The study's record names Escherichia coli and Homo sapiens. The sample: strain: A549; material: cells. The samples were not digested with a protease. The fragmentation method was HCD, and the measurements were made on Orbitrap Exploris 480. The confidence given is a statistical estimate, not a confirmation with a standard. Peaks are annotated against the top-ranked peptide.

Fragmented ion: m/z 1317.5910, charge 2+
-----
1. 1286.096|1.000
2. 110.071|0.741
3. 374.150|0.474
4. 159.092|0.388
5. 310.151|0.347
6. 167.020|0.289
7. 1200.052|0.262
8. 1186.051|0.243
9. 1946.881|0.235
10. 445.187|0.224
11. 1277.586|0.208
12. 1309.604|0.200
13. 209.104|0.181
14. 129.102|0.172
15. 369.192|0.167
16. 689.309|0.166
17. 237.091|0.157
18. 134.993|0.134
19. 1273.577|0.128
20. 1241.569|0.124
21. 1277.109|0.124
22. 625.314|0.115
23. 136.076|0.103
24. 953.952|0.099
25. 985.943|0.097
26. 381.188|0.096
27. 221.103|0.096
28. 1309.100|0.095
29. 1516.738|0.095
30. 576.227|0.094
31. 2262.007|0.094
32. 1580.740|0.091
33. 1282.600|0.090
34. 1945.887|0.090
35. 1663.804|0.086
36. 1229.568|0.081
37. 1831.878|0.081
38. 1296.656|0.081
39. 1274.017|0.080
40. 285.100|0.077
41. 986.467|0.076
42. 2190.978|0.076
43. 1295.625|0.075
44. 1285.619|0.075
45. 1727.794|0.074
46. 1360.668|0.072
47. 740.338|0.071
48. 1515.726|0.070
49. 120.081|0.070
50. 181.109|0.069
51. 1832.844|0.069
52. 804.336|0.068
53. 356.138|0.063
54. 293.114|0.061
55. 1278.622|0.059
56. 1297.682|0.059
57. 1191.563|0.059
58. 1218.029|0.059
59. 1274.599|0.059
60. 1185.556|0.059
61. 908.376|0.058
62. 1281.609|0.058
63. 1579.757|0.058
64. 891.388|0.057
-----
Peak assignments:
  237.091 y2+
  374.150 y3+
  445.187 y4+
  576.227 y5+
  689.309 y6+
  804.336 y7+
  1579.757 y14+
  908.376 b7+
  1945.887 b16+
  310.151 y3-CH4SO+
  356.138 y3-H2O+
  381.188 y4-CH4SO+
  625.314 y6-CH4SO+
  740.338 y7-CH4SO+
  369.192 b3-H2O+
  110.071 imm H
  120.081 imm F
  136.076 imm Y
  159.092 imm W
Candidates: {"ISWYDNEFGYSNRVVDLMAHM(+15.99)A": 0.90}
Modified residues: oxidation on M21
Calculated mass: 2633.1679 Da
Bonds covered: 8 of 21
Source protein: Glyceraldehyde-3-phosphate dehydrogenase (GAPDH, P04406)
Protein's organism: Homo sapiens
Observed mass: 2633.167 Da